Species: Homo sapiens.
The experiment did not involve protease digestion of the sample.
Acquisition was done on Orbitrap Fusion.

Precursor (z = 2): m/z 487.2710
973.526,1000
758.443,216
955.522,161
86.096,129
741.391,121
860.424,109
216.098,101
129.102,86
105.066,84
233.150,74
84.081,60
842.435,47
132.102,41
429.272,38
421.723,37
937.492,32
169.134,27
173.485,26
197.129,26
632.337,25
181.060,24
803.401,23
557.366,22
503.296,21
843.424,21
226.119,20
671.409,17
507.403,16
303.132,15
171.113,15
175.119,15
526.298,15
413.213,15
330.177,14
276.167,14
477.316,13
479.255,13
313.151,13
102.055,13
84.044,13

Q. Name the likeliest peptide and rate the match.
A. SQSNKPVTL
How sure: 99%

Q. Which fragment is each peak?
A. y1 at 132.10 | y2 at 233.15 | y4 at 429.27 | y5 at 557.37 | y6 at 671.41 | y7 at 758.44 | b2 at 216.10 | b3 at 303.13 | b7 at 741.39 | b8 at 842.44 | b8++ at 421.72 | b6-NH3++ at 313.15 | b8-NH3++ at 413.21 | precursor at 973.53 | internal-SNK at 330.18 | Imm-Q-NH3 at 84.04 | Imm-K-NH3 at 84.08 | Imm-L/I at 86.10

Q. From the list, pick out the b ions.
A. b2, b3, b7 and b8.

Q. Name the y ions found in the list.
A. y1, y2, y4, y5, y6 and y7.